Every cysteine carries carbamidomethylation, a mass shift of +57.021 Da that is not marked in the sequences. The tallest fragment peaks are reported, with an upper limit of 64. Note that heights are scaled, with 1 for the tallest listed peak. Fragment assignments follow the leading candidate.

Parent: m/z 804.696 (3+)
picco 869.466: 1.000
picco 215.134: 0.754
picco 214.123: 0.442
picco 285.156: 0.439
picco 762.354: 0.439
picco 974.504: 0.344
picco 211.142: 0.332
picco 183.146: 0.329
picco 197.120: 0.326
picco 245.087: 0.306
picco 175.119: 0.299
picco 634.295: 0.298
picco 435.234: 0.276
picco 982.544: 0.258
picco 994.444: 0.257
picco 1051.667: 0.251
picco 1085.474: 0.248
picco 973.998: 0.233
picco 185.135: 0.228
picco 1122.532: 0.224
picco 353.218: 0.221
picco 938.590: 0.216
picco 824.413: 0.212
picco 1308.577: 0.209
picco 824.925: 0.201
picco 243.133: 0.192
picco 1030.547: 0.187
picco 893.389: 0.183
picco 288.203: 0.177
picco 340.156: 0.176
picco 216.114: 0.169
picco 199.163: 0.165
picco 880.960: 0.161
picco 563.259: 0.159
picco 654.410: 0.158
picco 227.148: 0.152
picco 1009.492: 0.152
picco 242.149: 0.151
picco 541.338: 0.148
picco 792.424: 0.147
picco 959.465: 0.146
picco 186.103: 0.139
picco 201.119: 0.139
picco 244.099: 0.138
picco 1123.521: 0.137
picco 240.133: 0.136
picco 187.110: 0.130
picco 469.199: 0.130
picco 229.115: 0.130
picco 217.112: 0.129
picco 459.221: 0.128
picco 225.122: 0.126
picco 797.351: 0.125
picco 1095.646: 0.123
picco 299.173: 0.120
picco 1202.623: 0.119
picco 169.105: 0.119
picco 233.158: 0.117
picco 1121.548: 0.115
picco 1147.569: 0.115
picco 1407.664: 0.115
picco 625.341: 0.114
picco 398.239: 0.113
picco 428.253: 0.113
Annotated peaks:
y1+	175.119
b2-H2O+	225.122
b2+	243.133
y4+	563.259
y5+	634.295
y6+	762.354
y7+	893.389
y8+	994.444
y17++	1085.474
y10+	1308.577
Shortlist:
1. EIDEYFAHVWQTMQACIDR (99%)
Elemental formula: C106H154N28O33S2
Calculated monoisotopic mass: 2411.0675 Da
Backbone bonds with an ion: 8 of 18
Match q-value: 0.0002
Organism: Escherichia coli
Measured neutral mass: 2411.066 Da
Order taken from the database: E1-I2, D3-V9, W10-Q11, C16-D18

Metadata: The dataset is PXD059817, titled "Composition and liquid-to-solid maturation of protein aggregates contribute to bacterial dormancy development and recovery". The sample analysed here came from Escherichia coli. The sample: material: cells; extract: insoluble protein aggregates (detergent-washed pellet). The protease here was trypsin. Source instrument: Q Exactive HF.